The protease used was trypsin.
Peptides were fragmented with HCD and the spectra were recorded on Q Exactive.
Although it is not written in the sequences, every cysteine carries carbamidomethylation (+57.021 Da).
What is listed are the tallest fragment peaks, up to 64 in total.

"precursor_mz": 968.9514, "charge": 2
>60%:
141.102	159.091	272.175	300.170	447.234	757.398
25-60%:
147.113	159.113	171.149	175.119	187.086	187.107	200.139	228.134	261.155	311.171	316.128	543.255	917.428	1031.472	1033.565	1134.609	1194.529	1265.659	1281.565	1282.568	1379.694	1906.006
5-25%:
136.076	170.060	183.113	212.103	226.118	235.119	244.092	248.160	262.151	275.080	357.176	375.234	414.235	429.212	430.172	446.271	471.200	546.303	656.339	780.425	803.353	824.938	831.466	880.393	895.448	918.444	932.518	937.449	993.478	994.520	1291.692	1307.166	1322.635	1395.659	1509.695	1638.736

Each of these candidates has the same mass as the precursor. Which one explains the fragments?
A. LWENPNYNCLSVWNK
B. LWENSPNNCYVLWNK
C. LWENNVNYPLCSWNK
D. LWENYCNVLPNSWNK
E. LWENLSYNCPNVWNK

LWENLSYNCPNVWNK, option E.

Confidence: near certain, 99%
Annotation: 147.113 y1; 261.155 y2; 447.234 y3; 546.303 y4; 757.398 y6; 917.428 y7; 1031.472 y8; 1194.529 y9; 1281.565 y10; 300.170 b2; 429.212 b3; 543.255 b4; 656.339 b5; 272.175 a2; 311.171 int(PNV); 357.176 int(ENL); 430.172 int(WEN); 471.200 int(CPNV); 136.076 imm(Y); 159.091 imm(W); 1282.568 y10 M+1